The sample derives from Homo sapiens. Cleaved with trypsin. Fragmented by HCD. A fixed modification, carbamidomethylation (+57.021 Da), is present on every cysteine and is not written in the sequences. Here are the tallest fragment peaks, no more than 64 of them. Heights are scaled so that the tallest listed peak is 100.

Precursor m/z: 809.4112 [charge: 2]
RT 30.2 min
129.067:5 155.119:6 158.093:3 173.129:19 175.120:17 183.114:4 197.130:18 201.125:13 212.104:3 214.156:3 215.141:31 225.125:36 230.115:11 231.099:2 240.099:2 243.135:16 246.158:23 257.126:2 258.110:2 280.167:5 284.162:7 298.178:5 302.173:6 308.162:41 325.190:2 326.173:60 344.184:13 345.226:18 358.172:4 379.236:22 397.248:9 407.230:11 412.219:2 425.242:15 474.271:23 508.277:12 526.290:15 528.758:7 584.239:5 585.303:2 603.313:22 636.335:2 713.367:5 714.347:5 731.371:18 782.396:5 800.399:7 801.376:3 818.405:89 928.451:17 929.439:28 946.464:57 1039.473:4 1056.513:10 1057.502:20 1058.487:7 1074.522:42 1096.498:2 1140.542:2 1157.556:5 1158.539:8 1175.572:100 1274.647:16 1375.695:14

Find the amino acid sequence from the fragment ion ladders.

The precursor sits at m/z 809.4112 with charge 2+, so the neutral mass is 1616.808 Da.

Series: y; read from: C-terminus; start: water plus a proton (19.018):
y1 175.120: +156.102 = R
y2 246.158: +71.038 = A
y3 345.226: +99.068 = V
y4 474.271: +129.045 = E
y5 603.313: +129.042 = E
y6 731.371: +128.058 = Q
y7 818.405: +87.034 = S
y8 946.464: +128.059 = Q
y9 1074.522: +128.058 = Q
y10 1175.572: +101.050 = T
y11 1274.647: +99.075 = V
y12 1375.695: +101.048 = T
Beyond the last y ion, up to the whole peptide (MH+): 242.12 = a gap that could be E + L/I, or K + N, or N + Q

The b series is read from the N-terminus and starts from a proton (1.007):
b2 243.135: +242.128 = a gap that could be E + L/I, or K + N
b3 344.184: +101.049 = T

Combined: {242.128}TVTQQSQEEVAR. These steps give only the mass of each gap.

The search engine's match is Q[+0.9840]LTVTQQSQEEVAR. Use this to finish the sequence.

The gap of 242.128 is Q[+0.9840]L, calculated 242.127.
Whole peptide: calculated 1616.801 Da, measured 1616.808.

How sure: confident
Peak labels: 1175.572 [y10]; 818.405 [y7]; 326.173 [b3-H2O]; 946.464 [y8]; 1074.522 [y9]; 225.125 [b2-H2O]; 215.141 [a2]; 929.439 [y8-NH3]; 474.271 [y4]; 246.158 [y2]; 603.313 [y5]; 1057.502 [y9-NH3]; 173.129 [internal TV-CO]; 345.226 [y3]; 731.371 [y6]; 175.120 [y1]; 928.451 [y8-H2O]; 243.135 [b2]; 1274.647 [y11]; 425.242 [b4-H2O]; 526.290 [b5-H2O]; 1375.695 [y12]; 201.125 [internal TV]; 344.184 [b3]; 230.115 [internal TQ]; 1056.513 [y9-H2O]; 1158.539 [y10-NH3]; 528.758 [y9-H2O^2]; 284.162 [internal TVT-H2O]; 302.173 [internal TVT]; 1157.556 [y10-H2O]; 714.347 [y6-NH3]; 713.367 [y6-H2O]; 183.114 [internal TV-H2O]; 358.172 [internal TQQ]; 212.104 [internal TQ-H2O]; 801.376 [y7-NH3]; 158.093 [y1-NH3]; 257.126 [internal QQ]; 240.099 [internal QE-H2O]; 585.303 [y5-H2O]; 258.110 [internal QE]